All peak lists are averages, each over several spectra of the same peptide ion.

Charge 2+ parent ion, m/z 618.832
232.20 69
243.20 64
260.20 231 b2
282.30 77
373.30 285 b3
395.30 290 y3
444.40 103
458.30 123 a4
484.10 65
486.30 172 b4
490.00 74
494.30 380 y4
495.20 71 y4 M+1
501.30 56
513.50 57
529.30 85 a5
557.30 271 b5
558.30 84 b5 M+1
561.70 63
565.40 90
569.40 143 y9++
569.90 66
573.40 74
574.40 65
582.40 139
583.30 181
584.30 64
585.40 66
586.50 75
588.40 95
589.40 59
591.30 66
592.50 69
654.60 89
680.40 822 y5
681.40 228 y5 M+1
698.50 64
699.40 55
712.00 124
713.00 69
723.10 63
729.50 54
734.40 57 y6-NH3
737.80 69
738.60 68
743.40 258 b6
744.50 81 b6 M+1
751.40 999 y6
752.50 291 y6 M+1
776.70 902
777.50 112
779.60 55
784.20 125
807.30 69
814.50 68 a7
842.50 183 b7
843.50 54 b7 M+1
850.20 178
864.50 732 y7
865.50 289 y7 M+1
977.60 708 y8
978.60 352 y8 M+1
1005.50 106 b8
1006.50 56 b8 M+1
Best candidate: VC(cam)IIAWVYGR
P(correct): 0.99
Modified residues: carbamidomethylation on C2; Explained intensity: 66%; Bond coverage: 8 of 9; Order not fixed by the main ion series: G9-R10

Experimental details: The origin of the sample is Escherichia coli. The technique used to fragment the peptides was CID. Low-resolution MS/MS; allow 0.5 m/z on fragment masses.